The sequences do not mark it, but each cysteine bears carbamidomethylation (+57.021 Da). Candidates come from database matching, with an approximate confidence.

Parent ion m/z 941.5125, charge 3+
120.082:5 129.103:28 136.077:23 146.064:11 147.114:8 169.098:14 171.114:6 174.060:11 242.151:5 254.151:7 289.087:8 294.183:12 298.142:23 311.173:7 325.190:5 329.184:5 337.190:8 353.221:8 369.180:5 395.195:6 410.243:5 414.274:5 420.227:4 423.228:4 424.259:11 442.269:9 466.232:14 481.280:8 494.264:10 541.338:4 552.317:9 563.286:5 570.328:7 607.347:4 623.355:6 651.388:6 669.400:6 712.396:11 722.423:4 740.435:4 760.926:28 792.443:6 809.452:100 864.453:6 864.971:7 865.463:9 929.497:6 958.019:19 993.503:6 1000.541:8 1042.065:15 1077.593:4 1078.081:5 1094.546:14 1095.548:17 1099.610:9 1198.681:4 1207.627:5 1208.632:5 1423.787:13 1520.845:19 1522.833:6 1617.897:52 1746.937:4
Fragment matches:
809.452 → y15(2+)
1617.897 → y15
760.926 → y14(2+)
136.077 → imm. Y
298.142 → PAE internal
1520.845 → y14
958.019 → y18(2+)
1042.065 → y20(2+)
466.232 → PAPAE internal
169.098 → AP internal
1423.787 → y13
712.396 → y13(2+)
424.259 → b5-H2O
442.269 → b5
1099.610 → y10
865.463 → y16-NH3(2+)
1000.541 → y9
337.190 → APAP internal
311.173 → b4-H2O
864.971 → y16-H2O(2+)
669.400 → b8
651.388 → b8-H2O
792.443 → y7
929.497 → y8
171.114 → b2
395.195 → PAEP internal
563.286 → PAPAEP internal
369.180 → APAE internal
325.190 → PQV internal
242.151 → b3
414.274 → a5
329.184 → b4
420.227 → PPPQ internal
1746.937 → y16
722.423 → b9-H2O
1077.593 → y21(2+)
541.338 → b6
740.435 → b9
1198.681 → y11
Rank 1: AVASLVGAAPAPAEPPPQVVAHAYLAQAR (confident)
Modifications: none; Molecular formula: C128H204N36O36; Monoisotopic mass: 2821.5239 Da; Precursor mass error: -2.9 ppm; Cleavages seen: 17 of 28; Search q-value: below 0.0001; Observed mass: 2821.516 Da

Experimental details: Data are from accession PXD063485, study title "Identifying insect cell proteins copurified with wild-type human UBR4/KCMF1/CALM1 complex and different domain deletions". Sample from Trichoplusia ni. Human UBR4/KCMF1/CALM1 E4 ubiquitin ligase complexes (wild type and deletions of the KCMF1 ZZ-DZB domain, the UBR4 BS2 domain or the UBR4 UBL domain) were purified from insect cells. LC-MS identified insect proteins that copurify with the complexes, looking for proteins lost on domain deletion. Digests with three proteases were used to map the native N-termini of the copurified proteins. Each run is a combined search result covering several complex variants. The sample: strain: High Five cells; material: purified recombinant human UBR4/KCMF1/CALM1 complex with copurified insect proteins; extract: HisTrap affinity and size-exclusion purification. Proteins were cut into peptides with trypsin. Mass spectrometer Orbitrap Exploris 480, fragmentation HCD.